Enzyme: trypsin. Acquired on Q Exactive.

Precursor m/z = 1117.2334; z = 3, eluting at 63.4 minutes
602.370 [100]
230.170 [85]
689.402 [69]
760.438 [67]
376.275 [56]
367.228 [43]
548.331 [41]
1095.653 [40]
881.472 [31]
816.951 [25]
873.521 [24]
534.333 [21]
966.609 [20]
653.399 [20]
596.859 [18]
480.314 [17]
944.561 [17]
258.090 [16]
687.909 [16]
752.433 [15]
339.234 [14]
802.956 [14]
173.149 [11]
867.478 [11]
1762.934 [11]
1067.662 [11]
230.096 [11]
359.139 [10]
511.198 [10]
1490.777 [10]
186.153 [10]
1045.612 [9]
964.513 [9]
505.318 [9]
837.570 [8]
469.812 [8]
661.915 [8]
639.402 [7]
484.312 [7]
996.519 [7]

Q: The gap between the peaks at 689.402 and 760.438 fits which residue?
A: The peaks are 71.036 apart, matching alanine (A) with residue mass 71.037.

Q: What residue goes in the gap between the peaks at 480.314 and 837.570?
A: Gap of 357.256 observed, consistent with residue mass 357.258 for lysine (K) with a TMT 6/10/11-plex tag.

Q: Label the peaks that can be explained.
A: 376.275 y1, 505.318 y2, 602.370 y3, 689.402 y4, 760.438 y5, 873.521 y6, 944.561 y7, 1045.612 y8, 1490.777 y12, 367.228 b1, 480.314 b2, 837.570 b3, 966.609 b4, 1095.653 b5, 548.331 b5^2+, 596.859 b6^2+, 653.399 b7^2+, 687.909 b8-H3PO4^2+, 752.433 b9-H3PO4^2+, 816.951 b10-H3PO4^2+, 881.472 b11-H3PO4^2+, 339.234 a1, 1067.662 a5, 230.096 internal-PC(cam)-CO, 258.090 internal-PC(cam), 359.139 internal-PC(cam)T, 230.170 intact tag

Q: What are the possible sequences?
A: (tmt)-HIK(tmt)EEPLS(ph)EEEPC(cam)TSTAIASPEK(tmt) (0.99)

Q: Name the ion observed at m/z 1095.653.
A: That's b5 at m/z 1095.653, in other words the first 5 residues (HIKEE), charge 1+.

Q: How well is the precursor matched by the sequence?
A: The calculated m/z comes out at 1117.2329, for an error of +0.4 ppm.

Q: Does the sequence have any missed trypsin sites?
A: The enzyme failed to cut after K3, giving a count of 1.

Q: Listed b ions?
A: b1, b2, b3, b4, b5, b6 and b7.